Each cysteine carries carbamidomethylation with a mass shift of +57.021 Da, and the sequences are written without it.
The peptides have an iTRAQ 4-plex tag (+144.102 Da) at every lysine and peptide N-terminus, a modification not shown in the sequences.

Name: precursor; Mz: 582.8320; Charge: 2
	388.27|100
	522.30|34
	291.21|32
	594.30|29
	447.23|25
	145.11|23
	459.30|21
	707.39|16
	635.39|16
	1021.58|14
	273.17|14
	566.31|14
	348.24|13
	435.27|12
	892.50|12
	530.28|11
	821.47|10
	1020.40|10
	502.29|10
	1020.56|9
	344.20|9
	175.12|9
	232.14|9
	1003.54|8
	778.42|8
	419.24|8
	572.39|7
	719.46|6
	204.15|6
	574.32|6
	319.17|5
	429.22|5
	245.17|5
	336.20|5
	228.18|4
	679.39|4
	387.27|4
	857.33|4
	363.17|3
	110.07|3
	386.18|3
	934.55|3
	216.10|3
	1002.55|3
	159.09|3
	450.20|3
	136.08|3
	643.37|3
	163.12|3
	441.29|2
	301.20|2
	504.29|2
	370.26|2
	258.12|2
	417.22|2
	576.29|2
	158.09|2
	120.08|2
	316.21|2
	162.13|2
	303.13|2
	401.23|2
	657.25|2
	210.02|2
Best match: QAWISSGK
Confidence: 0.99
Modified residues: only the fixed ones | Elemental formula: C47[13C]6H85N13[15N]2O14 | Calculated monoisotopic mass: 1163.6542 Da | Error: -4.1 ppm | Intensity explained: 36% | Backbone bonds with an ion: 7 of 7 | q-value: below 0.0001 | Protein match: Copper homeostasis protein cutC homolog (Cutc, Q9D8X1) | Observed mass: 1163.649 Da
Fragment annotation:
| m/z | ion |
|---|---|
| 145.11 | intact tag |
| 159.09 | Imm-W |
| 245.17 | a1 |
| 273.17 | b1 |
| 291.21 | y1 |
| 316.21 | a2 |
| 344.20 | b2 |
| 348.24 | y2 |
| 435.27 | y3 |
| 502.29 | a3 |
| 504.29 | y4-H2O |
| 522.30 | y4 |
| 530.28 | b3 |
| 574.32 | prec-NH3++ |
| 635.39 | y5 |
| 643.37 | b4 |
| 821.47 | y6 |
| 892.50 | y7 |

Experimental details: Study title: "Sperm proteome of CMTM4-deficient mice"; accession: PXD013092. Sample origin: Mus musculus. The protein sample was treated with trypsin for digestion. Mass spectrometer used: Q Exactive.